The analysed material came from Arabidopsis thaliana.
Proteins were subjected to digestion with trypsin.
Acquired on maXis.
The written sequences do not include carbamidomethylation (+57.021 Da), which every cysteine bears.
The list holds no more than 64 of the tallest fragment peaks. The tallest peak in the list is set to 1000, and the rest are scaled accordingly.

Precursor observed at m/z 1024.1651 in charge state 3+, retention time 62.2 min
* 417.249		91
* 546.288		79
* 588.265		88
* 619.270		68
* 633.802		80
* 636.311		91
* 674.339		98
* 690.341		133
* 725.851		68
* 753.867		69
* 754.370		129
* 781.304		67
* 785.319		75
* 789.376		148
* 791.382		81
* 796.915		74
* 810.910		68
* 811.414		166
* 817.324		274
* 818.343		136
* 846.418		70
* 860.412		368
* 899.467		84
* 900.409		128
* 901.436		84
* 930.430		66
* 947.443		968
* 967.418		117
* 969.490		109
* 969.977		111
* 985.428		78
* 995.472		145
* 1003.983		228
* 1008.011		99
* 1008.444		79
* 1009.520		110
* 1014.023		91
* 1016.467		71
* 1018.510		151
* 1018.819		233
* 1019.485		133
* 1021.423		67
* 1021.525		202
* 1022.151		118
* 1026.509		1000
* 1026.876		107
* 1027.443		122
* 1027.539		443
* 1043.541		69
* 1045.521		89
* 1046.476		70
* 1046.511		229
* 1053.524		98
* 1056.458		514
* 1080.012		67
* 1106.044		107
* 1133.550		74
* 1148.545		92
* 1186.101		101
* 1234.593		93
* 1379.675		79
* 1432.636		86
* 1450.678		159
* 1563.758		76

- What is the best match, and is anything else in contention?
  TVSNDANDPAAPLIQISETSVSADQEELR
ID confidence: 99%

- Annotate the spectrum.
  417.25 y3+, 546.29 y4+, 674.34 y5+, 789.38 y6+, 860.41 y7+, 947.44 y8+, 1046.51 y9+, 1133.55 y10+, 1234.59 y11+, 1450.68 y13+, 725.85 y13++, 1563.76 y14+, 846.42 y15++, 1008.01 y18++, 1043.54 y19++, 588.27 b6+, 817.32 b8+, 985.43 b10+, 1056.46 b11+, 1379.68 b14+, 930.43 y8-NH3+, 1432.64 y13-H2O+, 967.42 b10-H2O+

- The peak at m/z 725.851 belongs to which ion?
  m/z 725.851: y13++, the last 13 residues (SETSVSADQEELR), charge 2+.

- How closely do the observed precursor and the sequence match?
  Error -0.1 ppm vs. calculated m/z 1024.1652.

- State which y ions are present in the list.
  y3, y4, y5, y6, y7, y8, y9, y10, y11, y13, y14, y15, y18 and y19.

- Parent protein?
  AP3-complex subunit beta-A (AP3BA, Q9M2T1), residues 638 to 666; the same sequence is also encoded elsewhere (other genes: 3).